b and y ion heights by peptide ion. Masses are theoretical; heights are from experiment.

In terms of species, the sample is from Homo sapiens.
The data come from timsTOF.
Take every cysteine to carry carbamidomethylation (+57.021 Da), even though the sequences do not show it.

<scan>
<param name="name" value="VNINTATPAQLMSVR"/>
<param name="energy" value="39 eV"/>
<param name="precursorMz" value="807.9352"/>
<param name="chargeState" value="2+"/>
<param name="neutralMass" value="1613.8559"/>
<mzs>901.492 1002.540 1288.668 492.260 361.219 1073.577 214.119 714.378 327.203 441.246 1174.625 542.293 605.344 733.403 882.468 1123.611 811.431 613.330 804.440 1401.752</mzs>
<intensities>100.0 86.5 83.5 81.2 78.8 67.6 66.5 52.3 46.5 42.9 42.4 41.8 41.2 35.9 33.5 24.7 23.5 21.2 19.4 18.2</intensities>
<label>"y8" "y9" "y12" "y4" "y3" "y10" "b2" "b7" "b3" "b4" "y11" "b5" "y5" "y6" "b9" "b11" "b8" "b6" "y7" "y13"</label>
</scan>

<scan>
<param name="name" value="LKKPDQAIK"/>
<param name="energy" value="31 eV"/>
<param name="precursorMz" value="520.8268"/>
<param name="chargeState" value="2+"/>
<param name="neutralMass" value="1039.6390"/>
<mzs>671.372 799.467 582.361 242.186 260.197 781.457 331.234 467.334 370.281 894.541 710.420 574.320 927.562 459.293</mzs>
<intensities>100.0 74.4 50.4 46.9 38.9 34.7 28.5 23.2 21.1 16.0 14.4 10.7 10.4 7.2</intensities>
<label>"y6" "y7" "b5" "b2" "y2" "b7" "y3" "b4" "b3" "b8" "b6" "y5" "y8" "y4"</label>
</scan>

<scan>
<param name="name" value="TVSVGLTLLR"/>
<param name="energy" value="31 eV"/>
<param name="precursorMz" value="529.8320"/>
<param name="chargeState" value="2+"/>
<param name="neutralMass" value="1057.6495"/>
<mzs>858.541 672.440 771.509 502.335 288.155 444.245 957.609 401.287 615.419 557.329 201.123</mzs>
<intensities>100.0 64.5 36.7 17.0 16.5 12.7 11.2 11.1 9.1 5.0 4.4</intensities>
<label>"y8" "y6" "y7" "y4" "b3" "b5" "y9" "y3" "y5" "b6" "b2"</label>
</scan>